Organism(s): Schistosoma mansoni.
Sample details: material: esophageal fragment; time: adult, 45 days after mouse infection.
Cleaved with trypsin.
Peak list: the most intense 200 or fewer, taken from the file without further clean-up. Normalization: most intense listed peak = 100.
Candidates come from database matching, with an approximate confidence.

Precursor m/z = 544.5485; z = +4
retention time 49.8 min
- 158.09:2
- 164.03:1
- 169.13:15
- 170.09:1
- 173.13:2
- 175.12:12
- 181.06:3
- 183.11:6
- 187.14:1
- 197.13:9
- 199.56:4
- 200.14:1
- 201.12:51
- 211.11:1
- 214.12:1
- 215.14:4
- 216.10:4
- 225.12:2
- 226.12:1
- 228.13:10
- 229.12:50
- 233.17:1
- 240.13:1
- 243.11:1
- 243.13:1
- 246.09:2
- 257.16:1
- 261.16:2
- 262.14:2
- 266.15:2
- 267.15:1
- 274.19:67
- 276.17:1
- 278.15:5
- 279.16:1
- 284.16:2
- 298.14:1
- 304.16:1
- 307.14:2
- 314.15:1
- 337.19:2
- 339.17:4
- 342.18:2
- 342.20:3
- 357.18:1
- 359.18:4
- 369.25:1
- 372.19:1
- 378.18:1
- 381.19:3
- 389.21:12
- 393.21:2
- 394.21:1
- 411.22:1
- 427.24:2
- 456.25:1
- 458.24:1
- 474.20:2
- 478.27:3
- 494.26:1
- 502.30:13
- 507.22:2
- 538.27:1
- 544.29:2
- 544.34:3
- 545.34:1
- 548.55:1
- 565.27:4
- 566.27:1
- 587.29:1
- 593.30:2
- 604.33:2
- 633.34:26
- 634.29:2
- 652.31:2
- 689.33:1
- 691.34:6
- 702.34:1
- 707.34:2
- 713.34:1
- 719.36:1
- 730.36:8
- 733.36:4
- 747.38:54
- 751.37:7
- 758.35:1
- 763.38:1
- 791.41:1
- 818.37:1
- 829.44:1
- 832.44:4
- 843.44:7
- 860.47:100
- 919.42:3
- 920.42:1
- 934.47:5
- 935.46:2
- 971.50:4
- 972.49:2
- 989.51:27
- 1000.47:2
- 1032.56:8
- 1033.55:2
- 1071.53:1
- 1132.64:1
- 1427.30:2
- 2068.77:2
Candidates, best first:
1) SGVHPSSVPVPVSIIDKVDDK | 90%
PTMs: none | Bonds covered: 9 of 20 | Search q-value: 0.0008
Marked peaks:
m/z 226.12: b3-H2O
m/z 262.14: y2
m/z 278.15: y7^3+
m/z 381.19: b4
m/z 565.27: b6
m/z 566.27: b6 iso1
m/z 604.33: y5
m/z 634.29: b7-H2O
m/z 652.31: b7
m/z 719.36: y6
m/z 733.36: b8-H2O
m/z 751.37: b8
m/z 832.44: y7
m/z 1032.56: y9
Likely interfering peptide: SQFKAELDDAHNQVDSIMK [z=4] - b2 216.10, y4 478.27, y5 593.30, b6 691.34, y8 934.47, y9 1071.53